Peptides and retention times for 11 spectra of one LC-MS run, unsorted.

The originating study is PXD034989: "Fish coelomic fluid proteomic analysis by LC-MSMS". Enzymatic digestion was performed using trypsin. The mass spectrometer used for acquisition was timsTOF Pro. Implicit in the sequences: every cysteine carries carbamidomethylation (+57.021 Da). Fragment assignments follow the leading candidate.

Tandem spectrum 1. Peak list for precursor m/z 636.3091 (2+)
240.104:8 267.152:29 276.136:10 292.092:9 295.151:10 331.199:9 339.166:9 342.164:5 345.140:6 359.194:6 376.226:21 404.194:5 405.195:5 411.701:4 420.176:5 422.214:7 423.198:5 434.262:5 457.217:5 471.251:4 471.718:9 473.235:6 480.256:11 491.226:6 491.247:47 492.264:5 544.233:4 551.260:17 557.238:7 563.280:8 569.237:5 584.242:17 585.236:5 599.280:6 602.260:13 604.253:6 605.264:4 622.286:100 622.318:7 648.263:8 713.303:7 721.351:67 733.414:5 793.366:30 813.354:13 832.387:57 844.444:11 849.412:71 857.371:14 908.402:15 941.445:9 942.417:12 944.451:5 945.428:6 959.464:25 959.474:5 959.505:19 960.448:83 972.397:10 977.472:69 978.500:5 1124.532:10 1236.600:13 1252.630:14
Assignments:
- 491.247: y4
- 622.286: y5
- 721.351: y6
- 849.412: y7
- 977.472: y8
- 1124.532: y9
- 423.198: b3
- 551.260: b4
- 359.194: y3-NH3
- 473.235: y4-H2O
- 605.264: y5-NH3
- 832.387: y7-NH3
- 959.464: y8-H2O
- 960.448: y8-NH3
- 405.195: b3-H2O
- 267.152: a2
- 276.136: int(FQ)
- 345.140: int(DQT)
- 404.194: int(FQQ)
Best match: FFQQVMDQTK
Chance of being right: 0.99
Other candidates: none in contention
Recorded at 44.6 min

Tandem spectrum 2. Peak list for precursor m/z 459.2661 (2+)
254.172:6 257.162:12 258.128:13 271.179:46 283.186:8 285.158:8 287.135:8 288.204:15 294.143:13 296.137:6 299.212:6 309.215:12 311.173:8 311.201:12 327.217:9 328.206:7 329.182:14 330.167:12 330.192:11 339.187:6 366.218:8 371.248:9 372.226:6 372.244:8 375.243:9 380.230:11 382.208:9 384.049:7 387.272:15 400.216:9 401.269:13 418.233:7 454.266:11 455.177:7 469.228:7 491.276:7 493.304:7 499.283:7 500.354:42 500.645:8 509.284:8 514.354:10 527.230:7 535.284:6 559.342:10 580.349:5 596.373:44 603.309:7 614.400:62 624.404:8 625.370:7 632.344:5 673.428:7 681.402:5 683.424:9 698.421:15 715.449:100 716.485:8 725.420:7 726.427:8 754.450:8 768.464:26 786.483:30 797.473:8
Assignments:
- 288.204: y2
- 387.272: y3
- 500.354: y4
- 614.400: y5
- 715.449: y6
- 786.483: y7
- 271.179: y2-NH3
- 698.421: y6-NH3
- 287.135: int(ATN)
- 311.173: int(TNL-H2O)
- 329.182: int(TNL)
Best match: MATNLVIR
Chance of being right: 0.99
Other candidates: none in contention
Recorded at 36.2 min

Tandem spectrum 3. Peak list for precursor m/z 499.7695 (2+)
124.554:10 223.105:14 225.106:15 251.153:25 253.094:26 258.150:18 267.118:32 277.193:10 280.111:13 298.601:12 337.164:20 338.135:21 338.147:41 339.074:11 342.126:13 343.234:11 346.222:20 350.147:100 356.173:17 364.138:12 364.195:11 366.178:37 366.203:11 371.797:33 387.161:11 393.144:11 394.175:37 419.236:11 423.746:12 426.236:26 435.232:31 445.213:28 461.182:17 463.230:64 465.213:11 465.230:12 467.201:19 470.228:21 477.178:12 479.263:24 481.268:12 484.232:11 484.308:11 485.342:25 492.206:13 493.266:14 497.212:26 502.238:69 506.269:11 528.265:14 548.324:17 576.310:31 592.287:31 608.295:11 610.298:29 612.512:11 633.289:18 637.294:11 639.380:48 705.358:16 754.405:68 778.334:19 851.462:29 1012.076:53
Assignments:
- 639.380: y5
- 754.405: y6
- 851.462: y7
- 426.236: y7++
- 497.212: b4
- 610.298: b5
- 484.308: y4-H2O
- 592.287: b5-H2O
Best match: FPDHLLEK
Chance of being right: 0.98
Other candidates: none in contention
Recorded at 34.9 min

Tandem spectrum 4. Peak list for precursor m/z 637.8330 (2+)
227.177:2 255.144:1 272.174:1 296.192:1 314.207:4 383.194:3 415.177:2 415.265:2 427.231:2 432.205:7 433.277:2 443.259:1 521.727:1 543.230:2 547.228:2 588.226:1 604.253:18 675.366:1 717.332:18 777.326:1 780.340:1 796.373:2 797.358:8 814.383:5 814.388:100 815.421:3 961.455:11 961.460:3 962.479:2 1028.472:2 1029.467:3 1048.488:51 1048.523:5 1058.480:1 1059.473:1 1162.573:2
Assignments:
- 272.174: y2
- 432.205: y3
- 547.228: y4
- 604.253: y5
- 717.332: y6
- 814.388: y7
- 961.455: y8
- 1048.488: y9
- 227.177: b2
- 314.207: b3
- 255.144: y2-NH3
- 415.177: y3-NH3
- 796.373: y7-H2O
- 797.358: y7-NH3
- 296.192: b3-H2O
- 443.259: b4-H2O
- 383.194: int(PLGD)
Best match: LLSFPLGDCPR
Chance of being right: 0.99
Other candidates: none in contention
Recorded at 67.9 min

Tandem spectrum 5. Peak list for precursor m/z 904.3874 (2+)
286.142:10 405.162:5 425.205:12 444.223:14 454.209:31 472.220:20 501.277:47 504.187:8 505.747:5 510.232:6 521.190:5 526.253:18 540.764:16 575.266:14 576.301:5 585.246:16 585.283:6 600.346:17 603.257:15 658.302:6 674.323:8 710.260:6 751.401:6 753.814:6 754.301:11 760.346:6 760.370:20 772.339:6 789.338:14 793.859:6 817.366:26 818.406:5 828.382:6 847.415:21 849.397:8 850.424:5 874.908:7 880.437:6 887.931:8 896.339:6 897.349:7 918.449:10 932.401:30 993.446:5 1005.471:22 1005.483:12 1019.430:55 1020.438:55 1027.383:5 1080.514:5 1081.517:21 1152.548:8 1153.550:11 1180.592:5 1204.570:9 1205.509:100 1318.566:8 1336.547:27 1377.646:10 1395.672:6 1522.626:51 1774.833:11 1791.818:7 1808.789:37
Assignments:
- 425.205: y3
- 760.346: y6
- 817.366: y7
- 932.401: y8
- 1019.430: y9
- 1205.509: y10
- 1336.547: y11
- 1522.626: y12
- 286.142: b3
- 472.220: b4
- 603.257: b5
- 789.338: b6
- 454.209: b4-H2O
- 585.246: b5-H2O
- 444.223: a4
- 575.266: a5
- 405.162: int(MWS)
- 1020.438: y9 iso1
Best match: EGVWMWSDGSTFDYK
Chance of being right: 0.99
Other candidates: none in contention
Recorded at 80.3 min

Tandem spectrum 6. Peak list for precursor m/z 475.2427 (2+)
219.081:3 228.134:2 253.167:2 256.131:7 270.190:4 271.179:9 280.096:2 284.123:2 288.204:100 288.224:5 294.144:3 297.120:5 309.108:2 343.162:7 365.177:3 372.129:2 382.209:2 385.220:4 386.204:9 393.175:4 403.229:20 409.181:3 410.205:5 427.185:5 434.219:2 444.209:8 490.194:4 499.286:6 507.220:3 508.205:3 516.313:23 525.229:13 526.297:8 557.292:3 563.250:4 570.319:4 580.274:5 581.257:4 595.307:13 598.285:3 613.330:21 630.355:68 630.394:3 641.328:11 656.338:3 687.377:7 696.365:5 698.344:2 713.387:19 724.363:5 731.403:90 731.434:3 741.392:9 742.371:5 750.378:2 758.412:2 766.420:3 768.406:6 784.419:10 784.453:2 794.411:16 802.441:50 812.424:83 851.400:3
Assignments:
- 288.204: y2
- 403.229: y3
- 516.313: y4
- 630.355: y5
- 731.403: y6
- 802.441: y7
- 219.081: b2
- 270.190: y2-H2O
- 271.179: y2-NH3
- 385.220: y3-H2O
- 386.204: y3-NH3
- 499.286: y4-NH3
- 613.330: y5-NH3
- 713.387: y6-H2O
- 256.131: b3-CH4SO
- 598.285: b6-CH4SO
- 228.134: int(NL)
- 343.162: int(NLD)
- 444.209: int(TNLD)
Best match: M[Oxidation]ATNLDIR
Chance of being right: 0.99
Other candidates: none in contention
Recorded at 21.2 min

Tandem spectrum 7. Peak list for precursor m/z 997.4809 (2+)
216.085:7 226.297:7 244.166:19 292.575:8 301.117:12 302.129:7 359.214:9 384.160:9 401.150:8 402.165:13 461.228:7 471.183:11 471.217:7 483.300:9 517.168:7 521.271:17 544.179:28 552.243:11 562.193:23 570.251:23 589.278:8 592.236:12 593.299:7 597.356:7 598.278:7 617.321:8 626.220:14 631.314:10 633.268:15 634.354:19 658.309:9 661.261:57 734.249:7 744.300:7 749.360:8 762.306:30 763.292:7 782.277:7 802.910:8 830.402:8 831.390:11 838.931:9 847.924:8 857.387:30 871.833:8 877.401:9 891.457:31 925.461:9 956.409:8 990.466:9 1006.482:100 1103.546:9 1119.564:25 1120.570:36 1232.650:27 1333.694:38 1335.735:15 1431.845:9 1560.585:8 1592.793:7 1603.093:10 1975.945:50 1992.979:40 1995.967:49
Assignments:
- 244.166: y2
- 521.271: y4
- 634.354: y5
- 891.457: y7
- 1006.482: y8
- 1119.564: y9
- 1232.650: y10
- 1333.694: y11
- 1592.793: y13
- 301.117: b3
- 402.165: b4
- 562.193: b5
- 661.261: b6
- 762.306: b7
- 617.321: y5-NH3
- 544.179: b5-H2O
- 744.300: b7-H2O
- 857.387: b8-H2O
- 633.268: a6
Best match: DGQTCVTLLDQELYNPK
Chance of being right: 0.99
Other candidates: none in contention
Recorded at 73.6 min

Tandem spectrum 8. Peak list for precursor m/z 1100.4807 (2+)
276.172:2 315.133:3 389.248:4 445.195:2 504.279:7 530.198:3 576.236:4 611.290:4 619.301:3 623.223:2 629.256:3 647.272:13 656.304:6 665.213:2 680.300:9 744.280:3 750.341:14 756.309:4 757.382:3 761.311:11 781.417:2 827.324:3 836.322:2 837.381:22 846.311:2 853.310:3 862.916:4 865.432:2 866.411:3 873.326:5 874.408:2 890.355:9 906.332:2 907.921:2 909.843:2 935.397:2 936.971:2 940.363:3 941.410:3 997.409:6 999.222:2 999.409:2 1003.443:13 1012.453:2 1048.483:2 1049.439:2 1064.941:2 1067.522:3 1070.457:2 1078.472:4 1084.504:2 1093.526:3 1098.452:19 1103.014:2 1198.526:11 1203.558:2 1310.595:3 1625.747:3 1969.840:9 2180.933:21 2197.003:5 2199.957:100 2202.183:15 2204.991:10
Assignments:
- 389.248: y3
- 504.279: y4
- 619.301: y5
- 750.341: y6
- 837.381: y7
- 997.409: y8
- 1098.452: y9
- 1310.595: y11
- 1969.840: y17
- 576.236: b5
- 647.272: b6
- 761.311: b7
- 890.355: b8
- 1003.443: b9
- 1203.558: b11
- 629.256: b6-H2O
- 744.280: b7-NH3
- 873.326: b8-NH3
- 1084.504: b10-H2O
- 2199.957: prec
- 445.195: int(VTDE)
Best match: MVTDEANELVTCSMDDTLR
Chance of being right: 0.99
Other candidates: none in contention
Recorded at 76.1 min

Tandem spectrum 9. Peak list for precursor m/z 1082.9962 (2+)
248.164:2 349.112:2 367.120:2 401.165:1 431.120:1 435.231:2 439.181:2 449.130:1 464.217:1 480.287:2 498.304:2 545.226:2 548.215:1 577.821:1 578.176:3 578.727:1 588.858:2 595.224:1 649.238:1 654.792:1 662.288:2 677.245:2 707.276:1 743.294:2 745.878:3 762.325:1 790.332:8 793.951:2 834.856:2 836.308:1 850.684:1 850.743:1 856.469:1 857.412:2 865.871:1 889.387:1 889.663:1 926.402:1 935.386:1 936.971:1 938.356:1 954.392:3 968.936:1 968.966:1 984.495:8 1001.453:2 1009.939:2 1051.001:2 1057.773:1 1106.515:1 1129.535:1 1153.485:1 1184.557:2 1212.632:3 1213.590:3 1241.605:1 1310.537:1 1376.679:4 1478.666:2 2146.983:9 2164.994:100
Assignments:
- 248.164: y2
- 498.304: y4
- 984.495: y8
- 1212.632: y10
- 968.936: y16++
- 401.165: b4
- 677.245: b6
- 790.332: b7
- 1310.537: b11
- 1009.939: b17++
- 480.287: y4-H2O
- 889.387: b8-CH4SO
- 935.386: b8-H2O
- 1051.001: prec-CH4SO++
- 2164.994: prec
Best match: VEGDM[Oxidation]EIYEVEVEELHTK
Chance of being right: 0.99
Other candidates: none in contention
Recorded at 64.6 min

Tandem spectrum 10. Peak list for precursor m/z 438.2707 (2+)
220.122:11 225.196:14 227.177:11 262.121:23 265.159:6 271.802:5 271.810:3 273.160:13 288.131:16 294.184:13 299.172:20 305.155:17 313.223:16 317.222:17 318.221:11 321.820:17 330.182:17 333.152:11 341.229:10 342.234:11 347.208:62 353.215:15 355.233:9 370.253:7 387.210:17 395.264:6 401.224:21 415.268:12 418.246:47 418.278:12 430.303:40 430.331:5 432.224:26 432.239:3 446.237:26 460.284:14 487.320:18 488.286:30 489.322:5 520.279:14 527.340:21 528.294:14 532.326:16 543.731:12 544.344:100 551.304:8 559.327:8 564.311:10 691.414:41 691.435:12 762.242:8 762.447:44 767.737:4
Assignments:
- 317.222: y3
- 430.303: y4
- 487.320: y5
- 544.344: y6
- 691.414: y7
- 762.447: y8
- 446.237: b5
- 559.327: b6
- 418.246: a5
- 333.152: int(AFGG)
Best match: LAFGGLLGK
Chance of being right: 0.99
Other candidates: none in contention
Recorded at 63.8 min

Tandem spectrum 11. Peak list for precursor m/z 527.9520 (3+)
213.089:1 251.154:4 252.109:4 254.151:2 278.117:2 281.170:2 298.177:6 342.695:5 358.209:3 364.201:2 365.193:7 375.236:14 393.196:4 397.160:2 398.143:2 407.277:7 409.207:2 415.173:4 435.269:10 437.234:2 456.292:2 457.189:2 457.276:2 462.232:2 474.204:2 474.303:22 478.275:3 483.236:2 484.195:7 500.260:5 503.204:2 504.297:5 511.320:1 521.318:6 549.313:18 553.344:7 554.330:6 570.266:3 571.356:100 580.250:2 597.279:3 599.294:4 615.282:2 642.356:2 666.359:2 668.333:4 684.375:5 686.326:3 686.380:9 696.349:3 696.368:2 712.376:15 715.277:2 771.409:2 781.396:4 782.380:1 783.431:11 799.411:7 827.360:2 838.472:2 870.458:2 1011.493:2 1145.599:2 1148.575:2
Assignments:
- 375.236: y3
- 474.303: y4
- 571.356: y5
- 686.380: y6
- 783.431: y7
- 870.458: y8
- 435.269: b4
- 549.313: b5
- 712.376: b6
- 799.411: b7
- 1011.493: b9
- 358.209: y3-NH3
- 456.292: y4-H2O
- 457.276: y4-NH3
- 553.344: y5-H2O
- 554.330: y5-NH3
- 781.396: b7-H2O
- 782.380: b7-NH3
- 407.277: a4
- 521.318: a5
- 771.409: a7
- 213.089: int(PD)
- 252.109: int(HN)
- 298.177: int(PVT)
- 365.193: int(LHN)
- 409.207: int(PDPV)
- 415.173: int(HNY)
- 478.275: int(ILHN)
Best match: AILHNYSPDPVTVR
Chance of being right: 0.99
Other candidates: none in contention
Recorded at 42.1 min